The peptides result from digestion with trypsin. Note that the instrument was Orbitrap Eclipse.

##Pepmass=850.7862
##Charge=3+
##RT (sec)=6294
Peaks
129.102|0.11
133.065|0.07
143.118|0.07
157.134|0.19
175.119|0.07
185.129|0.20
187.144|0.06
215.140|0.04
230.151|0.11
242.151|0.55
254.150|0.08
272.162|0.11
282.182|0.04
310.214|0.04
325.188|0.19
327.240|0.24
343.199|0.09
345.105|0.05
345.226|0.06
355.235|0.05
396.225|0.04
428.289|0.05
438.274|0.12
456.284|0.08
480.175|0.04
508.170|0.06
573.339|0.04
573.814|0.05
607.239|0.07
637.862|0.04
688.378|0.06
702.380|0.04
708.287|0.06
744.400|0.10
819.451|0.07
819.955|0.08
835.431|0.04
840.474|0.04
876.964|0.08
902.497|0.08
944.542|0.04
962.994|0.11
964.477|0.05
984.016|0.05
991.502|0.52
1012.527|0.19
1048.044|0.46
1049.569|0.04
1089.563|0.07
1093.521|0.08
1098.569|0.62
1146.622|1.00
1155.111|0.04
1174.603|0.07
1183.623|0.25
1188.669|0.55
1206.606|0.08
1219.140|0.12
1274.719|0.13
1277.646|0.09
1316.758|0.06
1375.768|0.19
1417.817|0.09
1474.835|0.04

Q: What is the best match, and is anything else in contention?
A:
1) IAGLTLGGDDYVTKPFSLEEVVAR [99%]

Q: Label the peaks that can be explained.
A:
- a2, 157.134
- y1, 175.119
- b2, 185.129
- LT-28 internal, 187.144
- LT internal, 215.140
- TK internal, 230.151
- b3, 242.151
- GLT-18 internal, 254.150
- GLT internal, 272.162
- a4, 327.240
- AGLT internal, 343.199
- GGDD internal, 345.105
- y3, 345.226
- b4, 355.235
- a5, 428.289
- b5-18, 438.274
- b5, 456.284
- y5, 573.339
- y10(2+), 573.814
- y11(2+), 637.862
- y6, 702.380
- y14(2+), 819.451
- y14(2+)+i, 819.955
- y15(2+), 876.964
- y8, 902.497
- y17(2+), 962.994
- y18(2+), 991.502
- y19(2+), 1048.044
- y9, 1049.569
- y20-18(2+), 1089.563
- y20(2+), 1098.569
- y10, 1146.622
- y21(2+), 1155.111
- y22(2+), 1183.623
- y23(2+), 1219.140
- y11, 1274.719
- y12, 1375.768
- y13, 1474.835
Likely co-fragmented peptide: VNPLALEEFAALEER [z=2] - y7 835.431, y8 964.477, y9 1093.521, y10 1206.606, y11 1277.646